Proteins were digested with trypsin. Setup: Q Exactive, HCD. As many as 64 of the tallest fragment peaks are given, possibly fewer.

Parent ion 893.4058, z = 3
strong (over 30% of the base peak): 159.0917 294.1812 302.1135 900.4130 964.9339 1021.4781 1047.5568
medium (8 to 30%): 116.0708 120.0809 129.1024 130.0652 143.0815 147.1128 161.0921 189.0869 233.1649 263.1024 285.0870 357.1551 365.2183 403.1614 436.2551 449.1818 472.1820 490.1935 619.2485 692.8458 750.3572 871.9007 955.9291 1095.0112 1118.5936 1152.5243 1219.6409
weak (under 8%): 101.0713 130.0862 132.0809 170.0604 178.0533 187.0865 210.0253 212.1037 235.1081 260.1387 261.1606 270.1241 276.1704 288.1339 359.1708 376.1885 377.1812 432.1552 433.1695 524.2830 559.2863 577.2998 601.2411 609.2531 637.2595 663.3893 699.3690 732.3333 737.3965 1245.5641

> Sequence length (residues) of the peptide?
Residue count: 24.

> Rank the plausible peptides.
STWDFIEGGADDSFTRDDNIAAFK [firm, 99%]

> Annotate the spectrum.
159.0917 immonium W, 900.4130 y17++, 964.9339 y18++, 302.1135 internal WD, 294.1812 y2, 1021.4781 y19++, 120.0809 immonium F, 1095.0112 y20++, 490.1935 b4, 365.2183 y3, 189.0869 b2, 147.1128 y1, 436.2551 y4, 449.1818 internal WDF, 129.1024 y1-H2O, 1152.5243 y21++, 161.0921 a2, 955.9291 y18-H2O++, 357.1551 b3-H2O, 143.0815 internal AA, 692.8458 y12++, 233.1649 internal FI-CO, 871.9007 y16++, 403.1614 internal TWD, 263.1024 internal DF, 472.1820 b4-H2O, 619.2485 b5-H2O, 130.0862 y1-NH3, 637.2595 b5, 288.1339 internal TW, 276.1704 y2-H2O, 261.1606 internal FI, 376.1885 internal DFI, 1245.5641 y22++, 235.1081 internal SF, 270.1241 internal TW-H2O, 732.3333 b6-H2O, 260.1387 internal TW-CO

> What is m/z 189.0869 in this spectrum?
For m/z 189.0869, the assignment is b2: the first 2 residues (ST), charge 1+.

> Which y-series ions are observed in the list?
y1, y2, y3, y4, y12, y16, y17, y18, y19, y20, y21 and y22.